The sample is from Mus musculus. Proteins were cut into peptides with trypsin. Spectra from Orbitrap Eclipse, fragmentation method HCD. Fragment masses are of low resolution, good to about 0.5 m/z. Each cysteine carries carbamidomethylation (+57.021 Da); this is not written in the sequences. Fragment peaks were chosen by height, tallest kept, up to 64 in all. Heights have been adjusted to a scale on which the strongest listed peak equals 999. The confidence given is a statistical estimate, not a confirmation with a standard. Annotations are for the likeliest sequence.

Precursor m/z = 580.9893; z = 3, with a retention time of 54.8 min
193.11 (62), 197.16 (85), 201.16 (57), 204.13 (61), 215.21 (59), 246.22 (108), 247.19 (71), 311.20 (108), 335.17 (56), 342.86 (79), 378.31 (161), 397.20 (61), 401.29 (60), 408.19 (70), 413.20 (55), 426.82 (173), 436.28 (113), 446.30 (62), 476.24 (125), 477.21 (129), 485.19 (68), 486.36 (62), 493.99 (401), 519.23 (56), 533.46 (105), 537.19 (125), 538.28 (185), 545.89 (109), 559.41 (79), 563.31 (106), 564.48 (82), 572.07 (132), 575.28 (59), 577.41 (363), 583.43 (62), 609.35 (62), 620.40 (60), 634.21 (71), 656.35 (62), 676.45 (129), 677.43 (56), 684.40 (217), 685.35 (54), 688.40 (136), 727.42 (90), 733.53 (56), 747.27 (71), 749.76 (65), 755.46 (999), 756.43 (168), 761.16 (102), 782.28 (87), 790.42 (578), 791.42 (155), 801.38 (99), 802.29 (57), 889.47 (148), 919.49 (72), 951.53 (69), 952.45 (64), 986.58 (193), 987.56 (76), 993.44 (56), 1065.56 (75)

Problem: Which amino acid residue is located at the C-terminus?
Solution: Residue: lysine (K).

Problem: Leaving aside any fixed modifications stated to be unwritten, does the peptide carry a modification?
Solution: No modifications to list.

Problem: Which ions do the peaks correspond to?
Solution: y2 +VK 246.22 | y5 +TTE 577.41 | y6 +V 676.45 | y7 +N 790.42 | y8 +V 889.47 | y9 +P 986.58 | y9 2+ 493.99 | b7 684.40 | b8 +A 755.46 | b8 2+ 378.31 | b9 2+ +P 426.82 | b10 +V 951.53 | b11 +N 1065.56 | b11 2+ 533.46 | y5-H2O 559.41 | y8-H2O 2+ 436.28 | y12-H2O 2+ 620.40 | y4 or b10 2+ 476.24 | y6 isotope 677.43 | b7 isotope 685.35 | b8 isotope 756.43 | y7 isotope 791.42 | y9 isotope 987.56

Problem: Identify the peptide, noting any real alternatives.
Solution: PGMVVTVAPVNVTTEVK
Confidence in the match: 0.99

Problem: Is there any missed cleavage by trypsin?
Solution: None present.

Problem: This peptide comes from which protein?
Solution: Elongation factor 1-alpha (Eef1a1, Q3UZQ3), residues 274 to 290.

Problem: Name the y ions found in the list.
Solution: y2, y5, y6, y7, y8 and y9.

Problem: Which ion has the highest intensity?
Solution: Assignment for m/z 755.46: b8, i.e. the first 8 residues (PGMVVTVA), charge 1+.